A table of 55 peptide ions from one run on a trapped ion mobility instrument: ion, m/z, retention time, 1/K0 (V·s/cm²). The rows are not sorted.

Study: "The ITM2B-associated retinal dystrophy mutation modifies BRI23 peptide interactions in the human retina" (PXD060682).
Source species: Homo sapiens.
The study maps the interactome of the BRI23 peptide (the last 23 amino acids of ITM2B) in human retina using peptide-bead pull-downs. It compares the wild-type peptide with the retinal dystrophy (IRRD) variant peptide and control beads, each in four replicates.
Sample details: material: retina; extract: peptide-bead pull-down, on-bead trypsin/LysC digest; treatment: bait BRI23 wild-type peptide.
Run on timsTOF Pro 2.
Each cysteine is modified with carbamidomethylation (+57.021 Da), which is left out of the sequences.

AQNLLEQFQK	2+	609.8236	29.1	0.940
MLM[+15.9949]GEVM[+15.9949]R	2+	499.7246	23.6	0.824
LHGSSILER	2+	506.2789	11.6	0.864
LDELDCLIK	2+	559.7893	24.8	0.887
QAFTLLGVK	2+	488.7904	32.1	0.844
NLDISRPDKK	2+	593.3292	9.0	0.923
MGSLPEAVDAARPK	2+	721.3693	24.3	1.009
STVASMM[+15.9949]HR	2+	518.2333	11.8	0.863
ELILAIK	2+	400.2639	29.6	0.759
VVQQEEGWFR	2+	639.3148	24.8	0.943
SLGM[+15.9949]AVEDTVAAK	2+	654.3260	23.4	0.955
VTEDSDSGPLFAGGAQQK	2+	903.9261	19.3	1.081
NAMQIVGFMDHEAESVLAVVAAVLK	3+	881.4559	42.6	1.139
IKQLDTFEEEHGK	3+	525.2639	14.0	0.807
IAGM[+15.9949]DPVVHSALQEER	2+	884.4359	24.6	1.117
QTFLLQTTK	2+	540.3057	23.0	0.881
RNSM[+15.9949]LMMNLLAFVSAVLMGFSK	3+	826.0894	42.6	1.087
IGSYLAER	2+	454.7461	14.4	0.811
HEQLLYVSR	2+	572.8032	16.5	0.907
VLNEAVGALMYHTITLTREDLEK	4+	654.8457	42.2	0.926
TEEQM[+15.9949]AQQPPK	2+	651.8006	8.2	0.919
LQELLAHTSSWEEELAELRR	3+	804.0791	37.6	1.056
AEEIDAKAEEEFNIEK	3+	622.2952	24.0	0.894
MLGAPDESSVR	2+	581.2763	15.2	0.893
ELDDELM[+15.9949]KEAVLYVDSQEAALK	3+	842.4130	41.4	1.078
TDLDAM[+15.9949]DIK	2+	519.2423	21.2	0.860
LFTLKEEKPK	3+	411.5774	13.9	0.770
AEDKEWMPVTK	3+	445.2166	16.9	0.764
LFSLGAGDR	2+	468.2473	23.3	0.820
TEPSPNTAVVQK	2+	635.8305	10.3	0.927
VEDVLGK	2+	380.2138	11.7	0.764
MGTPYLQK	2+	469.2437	14.7	0.807
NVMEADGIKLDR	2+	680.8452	20.6	0.982
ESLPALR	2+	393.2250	18.1	0.752
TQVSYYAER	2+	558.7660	12.6	0.910
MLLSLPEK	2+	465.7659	29.2	0.810
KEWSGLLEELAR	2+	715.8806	36.2	0.993
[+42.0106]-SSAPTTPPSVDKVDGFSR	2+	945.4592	23.9	1.144
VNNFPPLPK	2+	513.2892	25.2	0.847
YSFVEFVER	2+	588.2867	34.9	0.908
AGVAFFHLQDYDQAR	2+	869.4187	32.7	1.138
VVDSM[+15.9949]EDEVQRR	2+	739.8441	12.4	1.041
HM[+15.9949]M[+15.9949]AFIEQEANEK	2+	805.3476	23.9	1.048
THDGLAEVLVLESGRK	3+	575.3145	30.9	0.893
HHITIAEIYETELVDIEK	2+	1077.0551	38.9	1.232
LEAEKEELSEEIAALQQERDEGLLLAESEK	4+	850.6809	38.9	1.076
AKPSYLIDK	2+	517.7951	12.1	0.844
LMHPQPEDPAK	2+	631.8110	9.7	0.937
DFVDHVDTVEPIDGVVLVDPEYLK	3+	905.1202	41.8	1.145
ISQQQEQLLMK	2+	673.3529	20.7	0.977
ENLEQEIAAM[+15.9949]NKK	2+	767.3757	29.1	1.075
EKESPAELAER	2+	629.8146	10.2	0.916
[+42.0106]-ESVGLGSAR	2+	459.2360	14.2	0.807
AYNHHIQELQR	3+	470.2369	8.8	0.785
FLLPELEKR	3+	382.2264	30.8	0.764